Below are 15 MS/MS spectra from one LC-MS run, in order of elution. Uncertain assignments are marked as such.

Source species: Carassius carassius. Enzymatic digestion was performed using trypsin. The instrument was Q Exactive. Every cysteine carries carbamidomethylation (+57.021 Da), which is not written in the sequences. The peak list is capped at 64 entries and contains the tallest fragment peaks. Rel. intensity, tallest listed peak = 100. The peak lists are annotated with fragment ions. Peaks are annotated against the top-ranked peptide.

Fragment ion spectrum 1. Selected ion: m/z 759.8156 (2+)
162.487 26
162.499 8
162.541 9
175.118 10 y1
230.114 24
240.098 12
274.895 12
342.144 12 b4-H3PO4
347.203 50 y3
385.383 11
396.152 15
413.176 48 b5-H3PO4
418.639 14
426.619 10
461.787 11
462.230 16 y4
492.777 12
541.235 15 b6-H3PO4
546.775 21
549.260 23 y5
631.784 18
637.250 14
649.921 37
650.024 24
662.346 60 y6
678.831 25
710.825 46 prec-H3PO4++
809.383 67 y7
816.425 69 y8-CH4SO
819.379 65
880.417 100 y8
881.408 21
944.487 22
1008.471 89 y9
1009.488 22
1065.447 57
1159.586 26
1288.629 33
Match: TGS(+79.97)NAQAM(+15.99)LSDTAR (0.70); or T(+79.97)GSNAQAM(+15.99)LSDTAR (0.30)

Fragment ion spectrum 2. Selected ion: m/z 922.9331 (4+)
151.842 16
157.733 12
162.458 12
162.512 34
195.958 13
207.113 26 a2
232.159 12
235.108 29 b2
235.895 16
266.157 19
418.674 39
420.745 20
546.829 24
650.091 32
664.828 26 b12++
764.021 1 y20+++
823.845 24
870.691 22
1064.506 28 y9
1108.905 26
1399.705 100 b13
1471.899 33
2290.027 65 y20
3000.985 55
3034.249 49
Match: AYLQVERPEGNAAPPLHQGATS(+79.97)QEEALQSDHHK (0.30); or AYLQVERPEGNAAPPLHQGAT(+79.97)SQEEALQSDHHK (0.20); or AYLQVERPEGNAAPPLHQGATSQEEALQS(+79.97)DHHK (0.10); or another sequence or form (0.40)

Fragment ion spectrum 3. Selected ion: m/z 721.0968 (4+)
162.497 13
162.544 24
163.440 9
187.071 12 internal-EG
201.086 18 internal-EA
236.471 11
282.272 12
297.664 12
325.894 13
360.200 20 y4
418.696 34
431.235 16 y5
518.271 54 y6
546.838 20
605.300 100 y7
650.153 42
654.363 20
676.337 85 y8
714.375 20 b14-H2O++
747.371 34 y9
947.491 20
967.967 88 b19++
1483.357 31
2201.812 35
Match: RISLGSSKPS(+79.97)PGVVSSEGEAEAASSAGAGR (0.30); or RIS(+79.97)LGSSKPSPGVVSSEGEAEAASSAGAGR (0.05); or RISLGS(+79.97)SKPSPGVVSSEGEAEAASSAGAGR (0.05); or RISLGSS(+79.97)KPSPGVVSSEGEAEAASSAGAGR (0.05); or another sequence or form (0.55)

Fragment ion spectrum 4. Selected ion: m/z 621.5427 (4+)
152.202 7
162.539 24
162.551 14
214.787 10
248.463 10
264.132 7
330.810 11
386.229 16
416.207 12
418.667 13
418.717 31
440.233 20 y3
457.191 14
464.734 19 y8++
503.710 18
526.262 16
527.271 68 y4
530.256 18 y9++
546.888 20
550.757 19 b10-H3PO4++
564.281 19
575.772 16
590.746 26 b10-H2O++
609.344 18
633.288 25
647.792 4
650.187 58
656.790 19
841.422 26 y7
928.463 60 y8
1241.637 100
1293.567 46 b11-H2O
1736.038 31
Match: LESRHSFSSS(+79.97)LLMSSNLSHQR (0.20); or LESRHSFS(+79.97)SSLLMSSNLSHQR (0.20); or LES(+79.97)RHSFSSSLLMSSNLSHQR (0.15); or LESRHS(+79.97)FSSSLLMSSNLSHQR (0.15); or another sequence or form (0.30)

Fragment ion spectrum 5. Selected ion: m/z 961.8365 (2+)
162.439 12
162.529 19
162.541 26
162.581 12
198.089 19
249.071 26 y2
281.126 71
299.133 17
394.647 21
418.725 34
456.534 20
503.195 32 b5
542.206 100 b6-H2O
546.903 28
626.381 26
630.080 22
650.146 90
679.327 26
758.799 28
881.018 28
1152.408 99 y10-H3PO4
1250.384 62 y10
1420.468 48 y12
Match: EGGMQGISMKDS(+79.97)DEEDD (0.40); or EGGMQGIS(+79.97)MKDSDEEDD (0.15); or another sequence or form (0.45)

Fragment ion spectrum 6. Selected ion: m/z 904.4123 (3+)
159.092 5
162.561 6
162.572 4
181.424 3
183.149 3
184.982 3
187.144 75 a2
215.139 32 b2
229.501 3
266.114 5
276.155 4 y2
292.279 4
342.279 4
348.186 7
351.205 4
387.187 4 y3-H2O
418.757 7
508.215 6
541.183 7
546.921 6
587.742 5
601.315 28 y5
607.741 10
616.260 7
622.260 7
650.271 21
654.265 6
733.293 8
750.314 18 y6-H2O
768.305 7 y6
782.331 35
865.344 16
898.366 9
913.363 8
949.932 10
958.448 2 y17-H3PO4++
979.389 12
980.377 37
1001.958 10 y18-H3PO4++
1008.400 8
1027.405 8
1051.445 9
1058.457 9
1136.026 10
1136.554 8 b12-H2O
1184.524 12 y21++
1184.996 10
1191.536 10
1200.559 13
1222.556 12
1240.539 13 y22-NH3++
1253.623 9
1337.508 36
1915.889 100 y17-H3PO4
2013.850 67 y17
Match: TLEGPLSPQSSGHTPYYQS(+79.97)PVEEK (0.85); or another sequence or form (0.15)
Matched intensity: 49%

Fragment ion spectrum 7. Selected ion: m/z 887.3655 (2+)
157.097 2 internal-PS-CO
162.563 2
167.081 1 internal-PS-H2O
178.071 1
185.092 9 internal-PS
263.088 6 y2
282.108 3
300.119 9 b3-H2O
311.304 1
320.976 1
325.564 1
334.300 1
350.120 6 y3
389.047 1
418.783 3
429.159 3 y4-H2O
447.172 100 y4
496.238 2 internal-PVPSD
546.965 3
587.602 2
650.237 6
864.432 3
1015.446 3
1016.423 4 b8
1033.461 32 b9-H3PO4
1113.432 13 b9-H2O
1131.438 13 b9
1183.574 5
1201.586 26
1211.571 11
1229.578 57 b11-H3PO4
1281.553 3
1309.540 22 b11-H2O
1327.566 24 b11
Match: ESTRVS(+79.97)FEDPVPSDE (0.35); or ES(+79.97)TRVSFEDPVPSDE (0.30); or EST(+79.97)RVSFEDPVPSDE (0.25)

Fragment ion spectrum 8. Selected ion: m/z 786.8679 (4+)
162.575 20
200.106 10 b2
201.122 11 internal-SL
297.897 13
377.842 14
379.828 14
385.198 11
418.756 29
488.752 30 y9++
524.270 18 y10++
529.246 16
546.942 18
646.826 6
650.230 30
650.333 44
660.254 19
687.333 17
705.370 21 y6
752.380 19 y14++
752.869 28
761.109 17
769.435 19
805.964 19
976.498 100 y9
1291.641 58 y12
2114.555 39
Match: AQGS(+79.97)GEFSSLPAKDSVPDPFAPSSPHQAPR (0.15); or AQGSGEFSS(+79.97)LPAKDSVPDPFAPSSPHQAPR (0.15); or AQGSGEFSSLPAKDS(+79.97)VPDPFAPSSPHQAPR (0.15); or AQGSGEFS(+79.97)SLPAKDSVPDPFAPSSPHQAPR (0.15); or another sequence or form (0.40)

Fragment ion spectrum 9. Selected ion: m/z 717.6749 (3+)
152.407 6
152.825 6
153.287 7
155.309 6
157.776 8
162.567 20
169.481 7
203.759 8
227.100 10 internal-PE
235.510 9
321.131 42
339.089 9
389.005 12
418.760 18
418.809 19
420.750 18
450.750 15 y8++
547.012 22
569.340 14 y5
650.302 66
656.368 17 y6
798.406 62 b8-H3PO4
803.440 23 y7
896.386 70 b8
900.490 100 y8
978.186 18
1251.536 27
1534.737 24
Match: RLSIS(+79.97)SGDPEEPFSPLSPR (0.30); or RLS(+79.97)ISSGDPEEPFSPLSPR (0.30); or RLSISS(+79.97)GDPEEPFSPLSPR (0.25)

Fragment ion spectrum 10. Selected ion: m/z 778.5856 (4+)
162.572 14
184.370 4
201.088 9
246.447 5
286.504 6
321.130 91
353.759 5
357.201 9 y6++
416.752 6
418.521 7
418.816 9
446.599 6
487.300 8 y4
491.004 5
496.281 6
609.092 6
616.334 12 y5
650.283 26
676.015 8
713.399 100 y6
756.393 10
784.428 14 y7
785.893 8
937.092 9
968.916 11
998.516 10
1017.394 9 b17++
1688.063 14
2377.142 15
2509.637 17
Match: ESVDHENKAYS(+79.97)FCGTVEYMAPEVVNR (0.15); or ES(+79.97)VDHENKAYSFCGTVEYMAPEVVNR (0.15); or ESVDHENKAY(+79.97)SFCGTVEYMAPEVVNR (0.15); or ESVDHENKAYSFCGT(+79.97)VEYMAPEVVNR (0.10); or another sequence or form (0.45)

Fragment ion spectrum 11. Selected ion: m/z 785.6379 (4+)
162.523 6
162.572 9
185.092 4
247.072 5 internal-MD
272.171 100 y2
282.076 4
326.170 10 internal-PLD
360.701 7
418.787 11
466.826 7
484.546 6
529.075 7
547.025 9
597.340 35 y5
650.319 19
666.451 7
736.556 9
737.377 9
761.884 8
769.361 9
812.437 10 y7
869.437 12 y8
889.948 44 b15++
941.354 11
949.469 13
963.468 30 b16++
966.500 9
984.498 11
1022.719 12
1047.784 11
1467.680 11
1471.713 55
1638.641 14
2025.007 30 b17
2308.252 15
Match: DKPVQIRPWNLNDSDFVMDGSQPLDPR (0.90)
Matched intensity: 49%

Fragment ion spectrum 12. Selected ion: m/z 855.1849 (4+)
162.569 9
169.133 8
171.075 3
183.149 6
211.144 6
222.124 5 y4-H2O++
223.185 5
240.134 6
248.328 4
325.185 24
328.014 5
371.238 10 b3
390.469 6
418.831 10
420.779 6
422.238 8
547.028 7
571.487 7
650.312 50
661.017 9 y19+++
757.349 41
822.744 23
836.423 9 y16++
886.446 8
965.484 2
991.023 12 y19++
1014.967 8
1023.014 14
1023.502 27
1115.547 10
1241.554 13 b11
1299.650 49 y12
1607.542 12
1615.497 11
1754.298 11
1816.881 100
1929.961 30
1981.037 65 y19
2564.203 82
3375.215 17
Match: RTLPS(+79.97)PPPDEAPVPIVTSAIPHIYSSPGASQR (0.60); or another sequence or form (0.40)

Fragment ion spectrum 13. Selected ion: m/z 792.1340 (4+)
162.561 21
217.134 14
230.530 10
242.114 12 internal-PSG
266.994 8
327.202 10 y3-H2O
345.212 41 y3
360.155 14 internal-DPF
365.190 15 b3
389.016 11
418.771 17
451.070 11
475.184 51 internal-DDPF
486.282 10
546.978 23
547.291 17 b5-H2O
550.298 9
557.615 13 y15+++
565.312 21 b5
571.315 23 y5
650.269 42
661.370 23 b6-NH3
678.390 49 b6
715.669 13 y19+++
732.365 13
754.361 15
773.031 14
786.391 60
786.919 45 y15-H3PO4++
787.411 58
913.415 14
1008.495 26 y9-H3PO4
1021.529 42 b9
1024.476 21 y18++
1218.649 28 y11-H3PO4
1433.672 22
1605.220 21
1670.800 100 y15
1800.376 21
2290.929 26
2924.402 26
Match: INHTVILDDPFDDPSGLPIPDRS(+79.97)PEPTK (0.90)
Matched intensity: 55%

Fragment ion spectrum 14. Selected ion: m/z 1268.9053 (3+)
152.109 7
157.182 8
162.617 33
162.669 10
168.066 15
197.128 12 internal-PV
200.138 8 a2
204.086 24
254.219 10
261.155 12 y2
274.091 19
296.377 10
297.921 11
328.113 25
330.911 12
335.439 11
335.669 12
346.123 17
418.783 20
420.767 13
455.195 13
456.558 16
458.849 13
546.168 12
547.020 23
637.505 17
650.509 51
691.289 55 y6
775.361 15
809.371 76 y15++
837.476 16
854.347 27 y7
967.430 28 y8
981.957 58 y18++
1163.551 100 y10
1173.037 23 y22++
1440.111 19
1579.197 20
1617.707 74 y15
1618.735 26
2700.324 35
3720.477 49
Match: NIKEVLSCFSDS(+79.97)PPSTPTFPEGGNPVLYGEEDNK (0.35); or NIKEVLS(+79.97)CFSDSPPSTPTFPEGGNPVLYGEEDNK (0.15); or NIKEVLSCFS(+79.97)DSPPSTPTFPEGGNPVLYGEEDNK (0.05); or another sequence or form (0.45)

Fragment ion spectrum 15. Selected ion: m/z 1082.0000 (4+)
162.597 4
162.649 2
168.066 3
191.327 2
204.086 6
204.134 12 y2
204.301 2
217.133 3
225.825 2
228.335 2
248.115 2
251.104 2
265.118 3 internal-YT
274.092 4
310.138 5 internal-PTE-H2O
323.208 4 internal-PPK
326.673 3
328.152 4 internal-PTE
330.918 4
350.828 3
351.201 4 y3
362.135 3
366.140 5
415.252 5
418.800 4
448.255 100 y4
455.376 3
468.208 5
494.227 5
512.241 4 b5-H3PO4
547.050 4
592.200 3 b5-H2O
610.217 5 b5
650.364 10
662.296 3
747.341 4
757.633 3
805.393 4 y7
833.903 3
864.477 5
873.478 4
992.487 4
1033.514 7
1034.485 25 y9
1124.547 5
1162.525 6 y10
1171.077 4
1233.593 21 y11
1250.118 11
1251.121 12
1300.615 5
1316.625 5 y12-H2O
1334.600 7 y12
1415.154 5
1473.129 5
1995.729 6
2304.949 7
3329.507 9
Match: TT(+79.97)PTEPNPPKLPTPNPVCQVIGMYDYTAQNDDELPFGK (0.45); or T(+79.97)TPTEPNPPKLPTPNPVCQVIGMYDYTAQNDDELPFGK (0.10); or TTPT(+79.97)EPNPPKLPTPNPVCQVIGMYDYTAQNDDELPFGK (0.05); or another sequence or form (0.40)